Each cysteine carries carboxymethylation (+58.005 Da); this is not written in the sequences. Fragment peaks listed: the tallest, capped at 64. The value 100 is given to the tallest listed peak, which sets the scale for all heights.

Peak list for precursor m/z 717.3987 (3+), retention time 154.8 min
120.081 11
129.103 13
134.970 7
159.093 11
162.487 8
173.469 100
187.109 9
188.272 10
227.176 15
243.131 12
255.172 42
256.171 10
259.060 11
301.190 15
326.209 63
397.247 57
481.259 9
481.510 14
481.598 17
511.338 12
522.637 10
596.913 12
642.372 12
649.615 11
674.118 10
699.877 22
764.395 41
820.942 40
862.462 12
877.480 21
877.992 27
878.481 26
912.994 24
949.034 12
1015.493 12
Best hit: (+27.99)-LLAALLEDEGGSGRPLLQAAK
Confidence: 0.35
Alternative assignments: n/a
Precursor neutral mass: 2149.174 Da
Marked peaks: 129.103 y1-H2O, 227.176 a2, 255.172 b2, 326.209 b3, 397.247 b4, 699.877 y14++, 764.395 y15++, 820.942 y16++, 877.480 y17++, 912.994 y18++

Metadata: Organism(s): Homo sapiens. Proteolysis: trypsin. Which instrument? Orbitrap Fusion.